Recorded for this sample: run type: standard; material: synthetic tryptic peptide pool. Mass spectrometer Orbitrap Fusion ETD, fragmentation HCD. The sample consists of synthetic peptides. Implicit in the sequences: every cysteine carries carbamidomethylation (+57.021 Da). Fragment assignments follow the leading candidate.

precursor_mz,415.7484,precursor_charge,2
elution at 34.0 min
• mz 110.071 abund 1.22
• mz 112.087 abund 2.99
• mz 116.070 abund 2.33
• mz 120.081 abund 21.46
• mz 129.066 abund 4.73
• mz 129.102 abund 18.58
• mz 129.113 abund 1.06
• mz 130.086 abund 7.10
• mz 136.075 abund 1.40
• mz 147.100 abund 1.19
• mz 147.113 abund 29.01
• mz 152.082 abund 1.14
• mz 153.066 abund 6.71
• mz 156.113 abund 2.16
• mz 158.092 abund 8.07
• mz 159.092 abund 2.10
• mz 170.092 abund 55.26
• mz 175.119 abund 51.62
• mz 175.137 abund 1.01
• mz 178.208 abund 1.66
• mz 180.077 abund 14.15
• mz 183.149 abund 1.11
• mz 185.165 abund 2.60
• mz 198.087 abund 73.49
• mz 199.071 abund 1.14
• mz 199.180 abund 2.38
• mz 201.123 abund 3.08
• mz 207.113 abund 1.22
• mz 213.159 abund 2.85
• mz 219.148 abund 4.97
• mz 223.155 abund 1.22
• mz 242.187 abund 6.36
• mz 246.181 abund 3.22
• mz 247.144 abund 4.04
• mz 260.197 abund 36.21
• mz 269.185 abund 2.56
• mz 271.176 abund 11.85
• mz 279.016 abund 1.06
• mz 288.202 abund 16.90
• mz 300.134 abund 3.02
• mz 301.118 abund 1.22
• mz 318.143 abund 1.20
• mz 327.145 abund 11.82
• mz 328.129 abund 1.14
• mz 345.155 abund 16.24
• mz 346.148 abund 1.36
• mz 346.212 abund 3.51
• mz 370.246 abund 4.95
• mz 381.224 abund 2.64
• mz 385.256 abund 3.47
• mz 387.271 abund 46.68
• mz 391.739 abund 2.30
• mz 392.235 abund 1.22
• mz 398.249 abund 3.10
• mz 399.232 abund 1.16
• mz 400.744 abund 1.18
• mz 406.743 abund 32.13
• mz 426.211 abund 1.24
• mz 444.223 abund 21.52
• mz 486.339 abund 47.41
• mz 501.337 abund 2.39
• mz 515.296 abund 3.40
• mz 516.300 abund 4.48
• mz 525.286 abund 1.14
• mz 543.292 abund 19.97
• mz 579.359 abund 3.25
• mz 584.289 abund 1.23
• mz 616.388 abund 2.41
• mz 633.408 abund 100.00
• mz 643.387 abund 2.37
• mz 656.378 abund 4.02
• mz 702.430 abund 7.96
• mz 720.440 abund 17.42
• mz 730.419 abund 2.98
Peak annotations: 112.087 = imm R-NH3, 120.081 = imm F, 129.113 = imm R, 158.092 = y(1)-NH3, 170.092 = a(2), 175.119 = y(1), 180.077 = b(2)-H2O, 185.165 = internal VL-CO, 198.087 = b(2), 213.159 = internal VL, 219.148 = internal FV-CO, 247.144 = internal FV, 271.176 = y(2)-NH3, 288.202 = y(2), 327.145 = b(3)-H2O, 328.129 = b(3)-NH3, 345.155 = b(3), 346.212 = internal FVV, 370.246 = y(3)-NH3, 387.271 = y(3), 406.743 = precursor-H2O 2+, 426.211 = b(4)-H2O, 444.223 = b(4), 486.339 = y(4), 515.296 = a(5), 525.286 = b(5)-H2O, 543.292 = b(5), 633.408 = y(5), 656.378 = b(6), 702.430 = y(6)
Candidate sequences:
1. QS(-h2o)FVVLR (85%)
Modifications: dehydration on S2
Precursor mass error: +1.5 ppm
Explained intensity: 75%
Bond coverage: 6 of 6
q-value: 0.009
Neutral mass: 829.482 Da